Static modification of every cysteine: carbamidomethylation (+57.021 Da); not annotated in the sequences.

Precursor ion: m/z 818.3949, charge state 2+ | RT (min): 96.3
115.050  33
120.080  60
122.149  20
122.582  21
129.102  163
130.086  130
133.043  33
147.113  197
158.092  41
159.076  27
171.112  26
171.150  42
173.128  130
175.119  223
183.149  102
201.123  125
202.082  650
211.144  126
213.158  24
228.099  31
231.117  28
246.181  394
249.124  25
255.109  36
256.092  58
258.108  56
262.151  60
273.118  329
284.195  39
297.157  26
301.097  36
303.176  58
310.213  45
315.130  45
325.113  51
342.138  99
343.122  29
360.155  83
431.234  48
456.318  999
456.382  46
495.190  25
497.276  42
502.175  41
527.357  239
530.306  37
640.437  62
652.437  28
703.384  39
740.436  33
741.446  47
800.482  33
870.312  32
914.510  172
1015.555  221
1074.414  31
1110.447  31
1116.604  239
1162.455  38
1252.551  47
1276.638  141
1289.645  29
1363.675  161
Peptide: SNASCTTNCLAPIVK
Est. probability: 99%
Other candidates: nothing close
Mods: only the fixed ones
Formula: C66H114N20O24S2
Monoisotopic mass: 1634.7756 Da
Error: -0.2 ppm
Matched intensity: 74%
Bond coverage: 12 of 14
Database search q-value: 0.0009
Observed mass: 1634.775 Da
Specificity: one end was not made by the enzyme
Stretches of unproven order: S1-N2, P12-I13
Assigned peaks:
- 129.102: y1-H2O
- 130.086: y1-NH3
- 133.043: C(cam) immonium
- 147.113: y1
- 159.076: internal AS
- 183.149: internal PI-CO
- 202.082: b2
- 211.144: internal PI
- 213.158: internal IV
- 246.181: y2
- 255.109: b3-H2O
- 256.092: b3-NH3
- 273.118: b3
- 310.213: internal PIV
- 342.138: b4-H2O
- 343.122: b4-NH3
- 360.155: b4
- 456.318: y4
- 502.175: b5-H2O
- 527.357: y5
- 640.437: y6
- 800.482: y7
- 914.510: y8
- 1015.555: y9
- 1116.604: y10
- 1162.455: b11-H2O
- 1276.638: y11
- 1363.675: y12

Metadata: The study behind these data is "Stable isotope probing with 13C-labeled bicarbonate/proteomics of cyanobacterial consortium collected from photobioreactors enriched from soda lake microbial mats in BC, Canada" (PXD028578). Recorded for this sample: organism: cyanobacterial consortium (Candidatus Phormidium alkaliphilum with heterotrophic bacteria); material: cell pellet; treatment: 13C-bicarbonate (2% 13C); setting: stirred photobioreactor, 16:8 h light:dark. Protein cleavage by trypsin. For these measurements the instrument was Q Exactive and fragmentation was done by HCD.